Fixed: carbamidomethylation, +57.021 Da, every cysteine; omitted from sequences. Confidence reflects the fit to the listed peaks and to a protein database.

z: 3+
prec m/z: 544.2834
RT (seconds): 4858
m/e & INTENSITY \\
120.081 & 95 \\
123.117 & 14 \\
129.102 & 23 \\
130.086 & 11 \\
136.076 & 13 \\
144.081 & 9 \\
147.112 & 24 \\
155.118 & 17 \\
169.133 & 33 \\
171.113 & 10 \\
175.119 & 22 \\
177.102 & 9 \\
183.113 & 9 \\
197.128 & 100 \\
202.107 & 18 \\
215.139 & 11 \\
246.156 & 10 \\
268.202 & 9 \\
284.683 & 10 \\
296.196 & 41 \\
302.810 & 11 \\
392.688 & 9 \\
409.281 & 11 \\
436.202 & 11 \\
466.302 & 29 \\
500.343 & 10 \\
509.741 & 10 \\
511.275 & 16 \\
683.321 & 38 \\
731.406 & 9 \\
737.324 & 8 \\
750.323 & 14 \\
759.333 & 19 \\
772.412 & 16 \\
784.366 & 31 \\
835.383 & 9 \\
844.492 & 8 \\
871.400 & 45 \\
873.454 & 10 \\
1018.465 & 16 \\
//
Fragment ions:
175.12  y_1 +R
246.16  y_2 +A
511.28  y_4 +QH
683.32  y_6 +GD
784.37  y_7 +T
392.69  y_7^2
871.40  y_8 +S
436.20  y_8^2
1018.47  y_9 +F
509.74  y_9^2
197.13  b_2 +(+26.02)-LG
296.20  b_3 +V
409.28  b_4 +L
466.30  b_5 +G
169.13  a_2
268.20  a_3
171.11  int(LG)
120.08  Imm-F
Candidate peptides: {"(+26.02)-LGVLGFFSTGDQHAR": "90%"}
Calculated mass: 1629.8263 Da
Precursor mass error: +1.2 ppm
Matched intensity: 66%
Order not shown by the fragments: L1-G2, G10-D11, Q12-H13

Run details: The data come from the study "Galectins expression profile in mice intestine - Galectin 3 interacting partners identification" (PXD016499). The sample material stems from Mus musculus. The study asks whether glycolipid- and galectin-driven (GL-Lect) endocytosis operates in mouse intestinal enterocytes. Galectins in jejunum enterocyte lysates were enriched with lactose beads and identified by MS. His-tagged galectin-3 bound to jejunum (versus PBS alone) was pulled down with Ni-NTA to identify its binding partners. Recorded for this sample: strain: C57BL/6; material: jejunum enterocytes. Cleaved with trypsin. Fragmentation type: HCD.